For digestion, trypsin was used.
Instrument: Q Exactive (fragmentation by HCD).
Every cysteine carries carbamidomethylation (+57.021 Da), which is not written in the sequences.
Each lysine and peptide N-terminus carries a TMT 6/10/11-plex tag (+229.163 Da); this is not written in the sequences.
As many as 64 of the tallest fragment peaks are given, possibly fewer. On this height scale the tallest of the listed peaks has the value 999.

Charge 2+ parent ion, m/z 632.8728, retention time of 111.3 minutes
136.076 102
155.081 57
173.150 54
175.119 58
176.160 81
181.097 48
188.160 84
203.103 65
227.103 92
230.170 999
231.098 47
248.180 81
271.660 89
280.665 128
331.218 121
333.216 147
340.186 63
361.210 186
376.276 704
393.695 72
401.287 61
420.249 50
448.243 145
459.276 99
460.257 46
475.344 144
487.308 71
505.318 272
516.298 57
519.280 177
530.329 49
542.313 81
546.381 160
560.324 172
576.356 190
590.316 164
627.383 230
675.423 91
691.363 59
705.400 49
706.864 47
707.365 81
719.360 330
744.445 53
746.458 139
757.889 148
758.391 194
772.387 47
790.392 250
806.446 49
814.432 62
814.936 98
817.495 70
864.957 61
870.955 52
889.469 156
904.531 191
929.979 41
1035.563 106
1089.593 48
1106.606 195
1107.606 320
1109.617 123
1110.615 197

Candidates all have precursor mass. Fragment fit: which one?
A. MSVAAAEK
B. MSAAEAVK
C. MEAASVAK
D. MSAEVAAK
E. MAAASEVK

Answer: B
Match counts for b and y ions: 8 for A, 14 for B, 6 for C, 8 for D and 6 for E.

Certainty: firm
Identified fragments:
tag ion: 230.170
a(1): 333.216
b(1): 361.210
y(1): 376.276
a(2): 420.249
b(2): 448.243
y(2): 475.344
b(3): 519.280
y(3): 546.381
b(4): 590.316
y(4): 675.423
a(5): 691.363
b(5): 719.360
y(5): 746.458
b(6)-H2O: 772.387
b(6): 790.392
y(6): 817.495
b(7): 889.469
y(7): 904.531